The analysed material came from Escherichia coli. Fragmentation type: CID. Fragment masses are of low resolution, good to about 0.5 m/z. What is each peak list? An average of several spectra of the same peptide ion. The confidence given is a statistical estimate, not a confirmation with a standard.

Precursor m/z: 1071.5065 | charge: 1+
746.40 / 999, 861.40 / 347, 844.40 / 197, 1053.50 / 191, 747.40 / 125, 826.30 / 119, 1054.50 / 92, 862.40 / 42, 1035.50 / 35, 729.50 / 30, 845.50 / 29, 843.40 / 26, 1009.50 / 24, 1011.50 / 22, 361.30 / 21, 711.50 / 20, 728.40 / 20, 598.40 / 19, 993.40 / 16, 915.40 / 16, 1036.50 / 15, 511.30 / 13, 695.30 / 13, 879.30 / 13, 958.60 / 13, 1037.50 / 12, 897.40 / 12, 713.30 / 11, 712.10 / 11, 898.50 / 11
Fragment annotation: y7 746.40, y8 861.40, y8-NH3 844.40, prec-H2O 1053.50, y7 iso1 747.40, b8 826.30, y8 iso1 862.40, y8-NH3 iso1 845.50
First choice: IPDGQAEDAR (99%)
Elemental formula: C43H70N14O18; Calculated mass: 1070.4993 Da; Bonds covered: 3 of 9; Protein: Lactaldehyde dehydrogenase (aldA, P25553); Protein's organism: Escherichia coli